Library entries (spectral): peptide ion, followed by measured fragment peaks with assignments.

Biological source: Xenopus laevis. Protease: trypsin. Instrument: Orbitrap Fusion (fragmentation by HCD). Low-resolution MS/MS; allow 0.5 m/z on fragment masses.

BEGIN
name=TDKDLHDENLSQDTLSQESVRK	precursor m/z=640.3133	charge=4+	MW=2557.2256
#M/Z  height  ion
129.13  877  y1-H2O
130.15  288
136.07  297
147.09  319  y1
175.18  182
199.04  174  b2-H2O
200.16  154
201.06  150
217.09  347  b2
226.09  129
244.04  173
295.80  121
331.10  143
333.31  185
341.25  182
343.10  133
364.65  135
382.16  170
412.09  192
417.32  271  y7²⁺
423.41  181
460.21  271  b4
490.32  189
494.39  219
534.94  426  b9²⁺
568.97  227
577.34  270
581.91  356  y10²⁺
591.51  393  b10²⁺
597.24  230
630.89  578
634.92  508  b11²⁺
689.43  569  y12²⁺
705.42  235
746.26  443  y6 or y13²⁺
747.38  443  b13-H2O²⁺
757.06  383
776.14  269
798.35  315
807.04  351  b14²⁺
808.12  231
833.41  999  y7
834.40  448  y7+i
858.53  205  y15-H2O²⁺
859.41  216
900.43  208
901.65  88
907.52  115
908.48  146
946.40  286  y8
948.68  99
1005.41  96
1034.48  79
1035.60  69
1052.58  80
1054.54  73
1081.49  81
1132.58  72
1162.57  126  y10
1163.61  102  y10+i
1164.64  98
1181.56  153  b10
1182.49  75  b10+i
1268.78  83
END
Estimated confidence: high, 99%